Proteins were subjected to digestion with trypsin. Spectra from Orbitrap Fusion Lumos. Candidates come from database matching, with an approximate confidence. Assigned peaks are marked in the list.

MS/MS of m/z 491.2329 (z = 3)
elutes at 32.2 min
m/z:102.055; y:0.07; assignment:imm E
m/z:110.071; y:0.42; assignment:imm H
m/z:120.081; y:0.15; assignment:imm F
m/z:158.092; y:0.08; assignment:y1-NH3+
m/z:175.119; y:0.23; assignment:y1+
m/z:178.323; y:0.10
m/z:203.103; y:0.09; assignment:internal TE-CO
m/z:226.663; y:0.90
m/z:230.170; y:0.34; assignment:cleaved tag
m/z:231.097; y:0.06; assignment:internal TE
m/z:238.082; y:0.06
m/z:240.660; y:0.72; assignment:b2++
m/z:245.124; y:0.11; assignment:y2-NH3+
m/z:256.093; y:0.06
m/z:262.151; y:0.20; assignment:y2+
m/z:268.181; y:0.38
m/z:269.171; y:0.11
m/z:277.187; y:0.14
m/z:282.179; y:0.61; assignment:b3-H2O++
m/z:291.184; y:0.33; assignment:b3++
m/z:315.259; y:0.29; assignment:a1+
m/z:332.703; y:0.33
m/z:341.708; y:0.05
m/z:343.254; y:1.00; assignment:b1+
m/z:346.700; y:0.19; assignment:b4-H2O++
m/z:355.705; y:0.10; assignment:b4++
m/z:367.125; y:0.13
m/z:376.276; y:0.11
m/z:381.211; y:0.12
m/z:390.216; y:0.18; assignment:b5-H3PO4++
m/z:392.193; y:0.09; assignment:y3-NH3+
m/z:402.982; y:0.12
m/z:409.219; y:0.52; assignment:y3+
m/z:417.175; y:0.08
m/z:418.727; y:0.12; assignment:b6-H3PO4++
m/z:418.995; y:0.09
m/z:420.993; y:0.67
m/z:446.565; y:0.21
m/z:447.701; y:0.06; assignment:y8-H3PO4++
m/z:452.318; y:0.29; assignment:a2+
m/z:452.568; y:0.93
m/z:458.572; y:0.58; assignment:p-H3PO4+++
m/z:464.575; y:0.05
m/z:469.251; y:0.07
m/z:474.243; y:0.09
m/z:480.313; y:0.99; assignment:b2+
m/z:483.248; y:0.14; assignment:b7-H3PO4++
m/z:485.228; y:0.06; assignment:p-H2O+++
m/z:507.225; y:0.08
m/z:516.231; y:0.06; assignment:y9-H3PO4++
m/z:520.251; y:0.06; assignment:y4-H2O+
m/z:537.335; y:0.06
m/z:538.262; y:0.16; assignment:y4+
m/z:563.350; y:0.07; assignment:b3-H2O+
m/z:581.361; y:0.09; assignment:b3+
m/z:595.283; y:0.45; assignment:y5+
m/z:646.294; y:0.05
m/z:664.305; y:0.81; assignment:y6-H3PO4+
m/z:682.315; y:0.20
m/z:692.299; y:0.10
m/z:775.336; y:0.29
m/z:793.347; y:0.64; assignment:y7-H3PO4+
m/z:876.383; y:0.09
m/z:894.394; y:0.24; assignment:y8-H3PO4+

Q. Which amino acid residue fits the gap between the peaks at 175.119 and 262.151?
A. The distance between the peaks is 87.032, which fits the residue mass of serine (S), 87.032.

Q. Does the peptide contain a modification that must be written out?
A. Yes. To be listed: a TMT 6/10/11-plex tag on the N-terminus and phosphorylation on S5.

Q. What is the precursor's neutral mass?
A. Mass (neutral) 1470.677 Da, computed as (m/z − 1.00728) × 3.

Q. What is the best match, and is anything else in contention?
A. [TMT6plex]-LHTES[Phospho]GEFSR, 98%

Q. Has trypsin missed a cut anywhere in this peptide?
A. Missed sites: 0.